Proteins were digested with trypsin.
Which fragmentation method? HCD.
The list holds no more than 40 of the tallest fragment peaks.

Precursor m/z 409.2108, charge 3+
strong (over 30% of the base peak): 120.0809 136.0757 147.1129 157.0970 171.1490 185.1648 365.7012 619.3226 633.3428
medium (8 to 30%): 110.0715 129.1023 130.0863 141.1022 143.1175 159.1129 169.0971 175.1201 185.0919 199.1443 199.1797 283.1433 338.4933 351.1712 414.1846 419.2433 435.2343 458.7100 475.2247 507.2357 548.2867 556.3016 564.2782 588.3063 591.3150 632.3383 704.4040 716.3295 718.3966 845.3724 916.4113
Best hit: LVPAEC(+57.02)HLMR
Confidence in the match: confident, 99%
Not ruled out: n/a
PTMs: carbamidomethylation on C6 | Formula: C52H88N16O14S2 | Monoisotopic mass: 1224.6107 Da | Intensity explained: 24% | Stretches of unproven order: L1-V2, L8-M9
Peak labels: 175.1201 y(1), 419.2433 y(3), 556.3016 y(4), 716.3295 y(5), 845.3724 y(6), 916.4113 y(7), 458.7100 y(7)²⁺, 507.2357 y(8)²⁺, 338.4933 y(8)³⁺, 414.1846 y(6)-H2O²⁺, 185.1648 a(2), 110.0715 imm. H